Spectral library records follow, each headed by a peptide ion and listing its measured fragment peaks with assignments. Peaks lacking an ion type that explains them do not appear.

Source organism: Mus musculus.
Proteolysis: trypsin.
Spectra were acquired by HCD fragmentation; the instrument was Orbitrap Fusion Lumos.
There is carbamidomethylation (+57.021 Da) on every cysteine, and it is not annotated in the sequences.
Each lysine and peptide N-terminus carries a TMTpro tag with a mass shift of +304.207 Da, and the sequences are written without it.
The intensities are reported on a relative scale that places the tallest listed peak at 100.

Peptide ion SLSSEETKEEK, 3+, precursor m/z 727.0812
(305.214,77) = intact tag
(364.251,10) = a1
(392.247,55) = b1
(451.321,100) = y1
(477.337,9) = a2
(487.319,7) = b2-H2O
(505.330,17) = b2
(562.353,16) = y2-H2O
(571.356,14) = y4++
(580.362,43) = y2
(592.363,28) = b3
(621.881,31) = y5++
(679.397,13) = b4
(686.405,20) = y6++
(691.396,8) = y3-H2O
(709.405,45) = y3
(721.079,26) = precursor-H2O+++
(735.917,22) = b8++
(794.438,9) = y8++
(800.441,39) = b9++
(808.431,29) = b5
(837.956,23) = y9++
(864.963,32) = b10++
(894.498,15) = y10++
(937.483,44) = b6
(1038.527,13) = b7
(1242.757,9) = y5
Posterior probability: 0.99

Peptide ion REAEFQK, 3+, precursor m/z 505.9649
(102.055,11) = imm(E)
(120.081,44) = imm(F)
(305.215,32) = intact tag
(395.723,36) = b4++
(451.321,100) = y1
(469.257,9) = b5++
(519.289,13) = y6-H2O++
(533.287,25) = b6++
(573.333,40) = b2-NH3
(579.380,32) = y2
(644.367,57) = b3-NH3
(726.449,32) = y3
(773.413,60) = b4-NH3
(790.438,28) = b4
(920.483,16) = b5-NH3
(937.509,13) = b5
(1037.570,18) = a6
(1055.570,9) = y6
(1065.566,27) = b6
Posterior probability: 0.98

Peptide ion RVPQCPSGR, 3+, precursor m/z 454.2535
(112.087,13) = imm(R-NH3)
(157.097,3) = internal PS-CO
(157.108,3) = y1-H2O
(158.093,17) = y1-NH3
(175.119,36) = y1
(185.092,4) = internal PS
(208.616,5) = y4++
(215.114,5) = y2-NH3
(226.119,13) = internal PQ
(231.162,25) = b1++
(232.141,6) = y2
(302.146,4) = y3-NH3
(305.215,13) = intact tag
(319.172,7) = y3
(329.222,3) = b3++
(345.123,3) = internal CPS
(386.150,10) = internal PQC
(392.674,6) = y7-NH3++
(393.252,12) = b4++
(398.214,4) = y4-H2O
(399.199,16) = y4-NH3
(401.188,12) = y7++
(416.226,56) = y4
(448.249,3) = precursor-H2O+++
(448.581,3) = precursor-NH3+++
(473.267,17) = b5++
(543.358,54) = b2-NH3
(558.245,3) = y5-H2O
(559.230,7) = y5-NH3
(565.310,9) = b7++
(576.257,30) = y5
(687.289,16) = y6-NH3
(704.315,13) = y6
(768.470,6) = b4-NH3
(783.357,3) = y7-H2O
(784.343,6) = y7-NH3
(801.369,100) = y7
(900.437,32) = y8
Posterior probability: 0.99

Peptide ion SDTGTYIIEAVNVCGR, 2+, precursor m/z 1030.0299
(136.076,35) = imm(Y)
(175.119,44) = y1
(305.215,44) = intact tag
(375.146,35) = y3-NH3
(392.246,57) = b1
(491.241,46) = y4
(507.274,81) = b2
(766.389,51) = b5
(775.387,100) = y7
(929.450,71) = b6
(930.461,71) = b6 iso1
(1017.511,43) = y9
(1042.535,65) = b7
(1155.632,43) = b8
Posterior probability: 0.99

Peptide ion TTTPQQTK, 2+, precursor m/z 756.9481
(226.118,7) = internal PQ
(305.215,17) = intact tag
(354.178,4) = internal PQQ
(378.267,4) = a1
(406.262,30) = b1
(451.320,27) = y1
(489.301,5) = b2-H2O
(507.312,27) = b2
(552.369,32) = y2
(580.363,12) = a3
(590.348,13) = b3-H2O
(608.357,52) = b3
(663.403,6) = y3-NH3
(680.426,14) = y3
(747.943,12) = precursor-H2O++
(791.464,4) = y4-NH3
(808.478,5) = y4
(833.469,15) = b5
(887.529,4) = y5-H2O
(888.513,4) = y5-NH3
(905.538,100) = y5
(961.527,16) = b6
(1006.586,14) = y6
(1062.576,9) = b7
(1107.639,13) = y7
Posterior probability: 0.99

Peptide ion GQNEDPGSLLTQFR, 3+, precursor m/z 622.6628
(101.071,3) = imm(Q)
(102.055,16) = imm(E)
(120.081,23) = imm(F)
(155.082,18) = internal PG
(158.092,4) = y1-NH3
(175.119,23) = y1
(185.092,4) = internal DP-CO
(213.087,5) = internal DP
(215.139,8) = internal LT
(224.103,26) = internal PGS-H2O
(226.083,10) = internal NE-H2O
(227.067,9) = internal ED-H2O
(230.113,6) = internal TQ
(242.114,22) = internal PGS
(244.093,8) = internal NE
(245.077,5) = internal ED
(305.161,8) = y2-NH3
(305.215,11) = intact tag
(322.187,12) = y2
(355.198,7) = internal PGSL
(362.236,52) = b1
(433.219,5) = y3-NH3
(450.245,13) = y3
(462.300,8) = a2
(468.284,4) = internal PGSLL
(490.295,72) = b2
(500.782,4) = y9-H2O++
(509.789,14) = y9++
(534.269,4) = y4-NH3
(551.294,63) = y4
(576.342,6) = a3
(587.311,9) = b3-NH3
(604.338,49) = b3
(647.358,4) = y5-NH3
(664.379,66) = y5
(705.384,8) = a4
(716.355,6) = b4-NH3
(733.380,23) = b4
(777.464,27) = y6
(830.398,5) = b5-H2O
(831.382,10) = b5-NH3
(846.485,4) = y7-H2O
(848.408,100) = b5
(864.495,26) = y7
(903.505,6) = y8-H2O
(921.517,46) = y8
(1000.556,10) = y9-H2O
(1018.570,88) = y9
(1019.573,89) = y9 iso1
(1071.506,10) = b8-H2O
(1133.595,6) = y10
(1134.599,6) = y10 iso1
Posterior probability: 0.99